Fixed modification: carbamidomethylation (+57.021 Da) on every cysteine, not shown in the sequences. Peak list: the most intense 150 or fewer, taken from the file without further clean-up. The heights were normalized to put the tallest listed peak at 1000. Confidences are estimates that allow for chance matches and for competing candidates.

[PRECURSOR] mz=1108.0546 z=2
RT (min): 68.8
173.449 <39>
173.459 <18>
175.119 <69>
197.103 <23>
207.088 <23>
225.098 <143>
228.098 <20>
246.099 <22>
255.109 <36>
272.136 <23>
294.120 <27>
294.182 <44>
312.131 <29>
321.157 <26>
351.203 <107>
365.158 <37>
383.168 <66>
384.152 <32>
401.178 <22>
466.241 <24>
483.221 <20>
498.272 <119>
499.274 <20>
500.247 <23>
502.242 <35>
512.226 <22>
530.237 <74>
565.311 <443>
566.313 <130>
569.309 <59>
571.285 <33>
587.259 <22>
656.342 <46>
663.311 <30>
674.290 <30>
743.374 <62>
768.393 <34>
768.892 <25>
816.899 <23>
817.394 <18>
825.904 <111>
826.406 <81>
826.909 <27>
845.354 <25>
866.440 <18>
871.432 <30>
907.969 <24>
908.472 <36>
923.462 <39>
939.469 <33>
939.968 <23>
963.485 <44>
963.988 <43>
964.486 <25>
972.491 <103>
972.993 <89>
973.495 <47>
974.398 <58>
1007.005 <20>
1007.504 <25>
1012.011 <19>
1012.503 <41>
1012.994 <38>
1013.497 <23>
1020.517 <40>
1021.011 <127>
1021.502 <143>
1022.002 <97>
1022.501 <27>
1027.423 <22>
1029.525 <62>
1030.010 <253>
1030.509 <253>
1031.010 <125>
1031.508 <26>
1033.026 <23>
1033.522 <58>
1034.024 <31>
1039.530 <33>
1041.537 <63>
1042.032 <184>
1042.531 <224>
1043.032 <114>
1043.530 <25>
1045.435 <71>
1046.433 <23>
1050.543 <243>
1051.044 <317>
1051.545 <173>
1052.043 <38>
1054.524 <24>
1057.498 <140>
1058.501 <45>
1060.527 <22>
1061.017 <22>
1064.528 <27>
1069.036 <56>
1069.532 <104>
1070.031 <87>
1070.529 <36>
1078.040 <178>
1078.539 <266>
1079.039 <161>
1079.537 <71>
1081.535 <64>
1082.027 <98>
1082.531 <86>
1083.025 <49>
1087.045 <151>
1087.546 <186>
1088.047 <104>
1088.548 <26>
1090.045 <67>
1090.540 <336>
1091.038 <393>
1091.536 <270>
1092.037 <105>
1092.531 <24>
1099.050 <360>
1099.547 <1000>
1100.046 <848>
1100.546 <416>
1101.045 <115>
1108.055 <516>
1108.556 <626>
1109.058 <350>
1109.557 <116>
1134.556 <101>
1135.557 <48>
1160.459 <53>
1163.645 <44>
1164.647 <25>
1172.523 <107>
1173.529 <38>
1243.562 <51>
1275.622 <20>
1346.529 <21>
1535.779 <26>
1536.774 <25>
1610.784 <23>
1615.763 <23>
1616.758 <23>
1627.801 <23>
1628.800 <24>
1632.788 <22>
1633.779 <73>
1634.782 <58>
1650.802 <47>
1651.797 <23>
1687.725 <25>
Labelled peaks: y1 = 175.119, b2-NH3 = 255.109, b2 = 272.136, y2-NH3 = 321.157, b3-H2O = 383.168, b3-NH3 = 384.152, b3 = 401.178, y3 = 466.241, b4-NH3 = 483.221, b4 = 500.247, y4 = 565.311, y4 iso1 = 566.313, b5 = 571.285, y5-NH3 = 663.311, b14²⁺ = 768.393, b14²⁺ iso1 = 768.892, b15-H2O²⁺ = 816.899, b15-H2O²⁺ iso1 = 817.394, b15²⁺ = 825.904, b15²⁺ iso1 = 826.406, b15²⁺ iso2 = 826.909, y7 = 866.440, y16²⁺ = 907.969, y16²⁺ iso1 = 908.472, y8 = 923.462, b17²⁺ = 939.469, b17²⁺ iso1 = 939.968, y17-H2O²⁺ = 963.485, y17-H2O²⁺ iso1 = 963.988, y17-H2O²⁺ iso2 = 964.486, y17²⁺ = 972.491, y17²⁺ iso1 = 972.993, y17²⁺ iso2 = 973.495, y18-H2O²⁺ = 1041.537, y18-NH3²⁺ = 1042.032, y18-NH3²⁺ iso1 = 1042.531, y18-NH3²⁺ iso2 = 1043.032, y18-NH3²⁺ iso3 = 1043.530, y18²⁺ = 1050.543, y18²⁺ iso1 = 1051.044, y18²⁺ iso2 = 1051.545, y18²⁺ iso3 = 1052.043, b9-NH3 = 1064.528, precursor-H2O²⁺ = 1099.050, precursor-NH3²⁺ = 1099.547, precursor-NH3²⁺ iso1 = 1100.046, precursor-NH3²⁺ iso2 = 1100.546, precursor-NH3²⁺ iso3 = 1101.045, precursor²⁺ = 1108.055, precursor²⁺ iso1 = 1108.556, precursor²⁺ iso2 = 1109.058, precursor²⁺ iso3 = 1109.557, y10 = 1134.556, y10 iso1 = 1135.557, b11-NH3 = 1275.622, b14 = 1535.779, b14 iso1 = 1536.774, y14-NH3 = 1627.801, y14-NH3 iso1 = 1628.800, b15-H2O = 1632.788, b15-NH3 = 1633.779, b15-NH3 iso1 = 1634.782, b15 = 1650.802, b15 iso1 = 1651.797
Proposed peptides:
  DREVAPAWRPNGSVDVQYR - confident
Elemental formula: C96H147N31O30
Precursor error: +0.7 ppm
Share of listed intensity explained: 56%
Bond coverage: 13 of 18
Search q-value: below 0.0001
Protein: Major outer membrane protein (HMPREF0397_1003, D5RCR8)
Organism: Fusobacterium nucleatum
Stretches of unproven order: P6-R9, P10-N11, S13-V14

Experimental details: In terms of species, the sample is from Fusobacterium nucleatum subsp. nucleatum ATCC 23726. Sample conditions: strain: ATCC 23726; material: cells; genome: NZ_CP028109.1. The digest was prepared with trypsin. Run on Orbitrap Fusion, fragmented with HCD.